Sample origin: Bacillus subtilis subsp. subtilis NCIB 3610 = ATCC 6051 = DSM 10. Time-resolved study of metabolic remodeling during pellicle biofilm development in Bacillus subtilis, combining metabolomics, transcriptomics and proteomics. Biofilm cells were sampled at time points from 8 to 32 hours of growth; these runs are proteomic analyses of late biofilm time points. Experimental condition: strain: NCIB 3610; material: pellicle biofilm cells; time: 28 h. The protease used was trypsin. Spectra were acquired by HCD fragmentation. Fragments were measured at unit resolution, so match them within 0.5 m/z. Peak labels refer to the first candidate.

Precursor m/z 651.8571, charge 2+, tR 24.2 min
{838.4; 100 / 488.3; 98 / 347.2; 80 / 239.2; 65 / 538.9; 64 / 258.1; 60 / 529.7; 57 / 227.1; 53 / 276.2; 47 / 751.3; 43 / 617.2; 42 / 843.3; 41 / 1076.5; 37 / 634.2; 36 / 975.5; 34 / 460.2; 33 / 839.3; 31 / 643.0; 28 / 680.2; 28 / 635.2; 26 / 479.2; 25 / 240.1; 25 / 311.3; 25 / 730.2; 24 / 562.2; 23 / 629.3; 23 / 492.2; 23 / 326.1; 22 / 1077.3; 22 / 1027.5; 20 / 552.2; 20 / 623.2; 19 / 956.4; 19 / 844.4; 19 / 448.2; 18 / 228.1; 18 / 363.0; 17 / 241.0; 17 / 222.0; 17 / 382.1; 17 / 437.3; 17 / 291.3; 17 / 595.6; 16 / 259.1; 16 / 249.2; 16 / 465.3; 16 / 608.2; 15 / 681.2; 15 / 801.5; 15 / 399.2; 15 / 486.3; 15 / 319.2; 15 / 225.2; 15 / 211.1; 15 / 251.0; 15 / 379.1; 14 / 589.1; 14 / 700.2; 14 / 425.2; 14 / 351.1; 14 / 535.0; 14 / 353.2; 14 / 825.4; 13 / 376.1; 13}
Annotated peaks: 227.1 is b2, 276.2 is y2, 347.2 is y3, 437.3 is a4, 460.2 is y4, 465.3 is b4, 488.3 is y9^2+, 538.9 is y10^2+, 552.2 is b5, 623.2 is y5, 643.0 is precursor-18^2+, 680.2 is b7, 681.2 is b7 13C, 751.3 is y7, 825.4 is b8-18, 838.4 is y8, 839.3 is y8 13C, 843.3 is b8, 844.4 is b8 13C, 956.4 is b9, 975.5 is y9, 1027.5 is b10, 1076.5 is y10
Sequence: LITHSGAYIAEK [0.99]
Molecular formula: C59H95N15O18
Theoretical neutral mass: 1301.6980 Da
Precursor mass error: +1.3 ppm
Bonds covered: 8 of 11
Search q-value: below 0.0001
Organism: Bacillus subtilis
Measured neutral mass: 1301.700 Da
Order not fixed by the main ion series: G6-A7, E11-K12